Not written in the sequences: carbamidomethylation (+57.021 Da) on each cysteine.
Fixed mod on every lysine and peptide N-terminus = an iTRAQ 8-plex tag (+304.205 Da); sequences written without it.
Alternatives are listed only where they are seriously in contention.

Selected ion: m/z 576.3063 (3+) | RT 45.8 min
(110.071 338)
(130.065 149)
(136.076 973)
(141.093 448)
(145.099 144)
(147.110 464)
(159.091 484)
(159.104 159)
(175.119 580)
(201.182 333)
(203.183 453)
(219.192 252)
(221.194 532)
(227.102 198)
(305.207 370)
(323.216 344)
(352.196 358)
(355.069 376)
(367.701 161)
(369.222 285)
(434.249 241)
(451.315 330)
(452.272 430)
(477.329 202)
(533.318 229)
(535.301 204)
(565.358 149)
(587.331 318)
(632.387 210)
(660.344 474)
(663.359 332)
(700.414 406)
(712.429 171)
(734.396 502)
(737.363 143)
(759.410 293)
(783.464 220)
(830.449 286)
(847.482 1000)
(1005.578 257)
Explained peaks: 175.119 [y1], 660.344 [y5], 759.410 [y6], 830.449 [y7], 535.301 [b2], 663.359 [b3], 734.396 [b4], 136.076 [immonium Y], 159.091 [immonium W]
Candidate peptides:
  TEQAYAVGELWR - almost certain
Mods: only the fixed ones; Elemental formula: C71[13C]7H119N20[15N]O23; Monoisotopic mass: 1725.8993 Da; Precursor error: -1.3 ppm; Share of listed intensity explained: 30%; Cleavages seen: 7 of 11; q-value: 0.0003; Protein's organism: Penaeus vannamei; Precursor neutral mass: 1725.897 Da; Residues the ladder does not order: T1-E2, G8-W11

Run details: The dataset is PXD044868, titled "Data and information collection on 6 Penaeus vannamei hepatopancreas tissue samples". Taxonomy: Penaeus vannamei. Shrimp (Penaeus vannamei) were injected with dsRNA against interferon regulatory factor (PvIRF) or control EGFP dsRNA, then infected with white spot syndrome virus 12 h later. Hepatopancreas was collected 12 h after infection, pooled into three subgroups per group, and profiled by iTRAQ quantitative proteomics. Enzymatic digestion was performed using trypsin. Measurements were performed with Q Exactive HF as the instrument.